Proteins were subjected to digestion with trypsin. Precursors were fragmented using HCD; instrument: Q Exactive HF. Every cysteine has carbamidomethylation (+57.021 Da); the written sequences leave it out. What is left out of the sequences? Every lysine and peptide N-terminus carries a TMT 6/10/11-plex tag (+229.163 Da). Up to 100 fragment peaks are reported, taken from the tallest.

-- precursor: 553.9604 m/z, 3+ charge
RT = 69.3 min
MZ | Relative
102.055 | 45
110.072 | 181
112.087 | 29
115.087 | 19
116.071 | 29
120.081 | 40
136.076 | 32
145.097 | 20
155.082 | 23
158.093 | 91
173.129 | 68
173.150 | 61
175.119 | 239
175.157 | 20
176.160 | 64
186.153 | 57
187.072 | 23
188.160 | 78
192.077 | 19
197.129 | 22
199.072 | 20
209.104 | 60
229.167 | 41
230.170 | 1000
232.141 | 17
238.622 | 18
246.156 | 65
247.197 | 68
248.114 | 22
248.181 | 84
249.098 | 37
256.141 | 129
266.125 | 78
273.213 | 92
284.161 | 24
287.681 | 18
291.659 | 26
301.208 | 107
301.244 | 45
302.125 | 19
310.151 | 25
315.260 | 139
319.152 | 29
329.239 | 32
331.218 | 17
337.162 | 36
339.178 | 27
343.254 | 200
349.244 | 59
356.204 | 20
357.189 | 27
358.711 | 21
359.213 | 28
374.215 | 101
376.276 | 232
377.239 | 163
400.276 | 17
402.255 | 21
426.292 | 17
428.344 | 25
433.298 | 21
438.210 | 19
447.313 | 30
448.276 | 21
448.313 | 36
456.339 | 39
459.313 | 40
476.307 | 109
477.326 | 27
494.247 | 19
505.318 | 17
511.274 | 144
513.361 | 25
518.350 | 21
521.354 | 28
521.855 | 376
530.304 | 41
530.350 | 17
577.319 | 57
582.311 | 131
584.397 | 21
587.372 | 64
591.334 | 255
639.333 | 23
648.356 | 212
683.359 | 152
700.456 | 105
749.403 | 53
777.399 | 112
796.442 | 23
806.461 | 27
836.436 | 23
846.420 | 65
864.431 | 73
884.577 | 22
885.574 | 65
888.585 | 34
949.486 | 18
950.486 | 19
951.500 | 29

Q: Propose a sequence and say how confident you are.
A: FVDGESLTAHQAR - 99%

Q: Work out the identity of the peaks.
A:
mz,ion
230.170,intact tag
591.334,b3
175.119,y1
648.356,b4
110.072,immonium H
377.239,b1
683.359,y6
511.274,y4
582.311,y5
256.141,y4 2+
777.399,b5
476.307,b2
374.215,y3
158.093,y1-NH3
864.431,b6
846.420,b6-H2O
246.156,y2
349.244,a1
749.403,a5
102.055,immonium E
120.081,immonium F
337.162,internal-AHQ
448.313,a2
112.087,immonium R-NH3
357.189,y3-NH3
291.659,y5 2+
310.151,internal-TAH
836.436,a6
796.442,y7
356.204,y3-H2O
494.247,y4-NH3
438.210,internal-TAHQ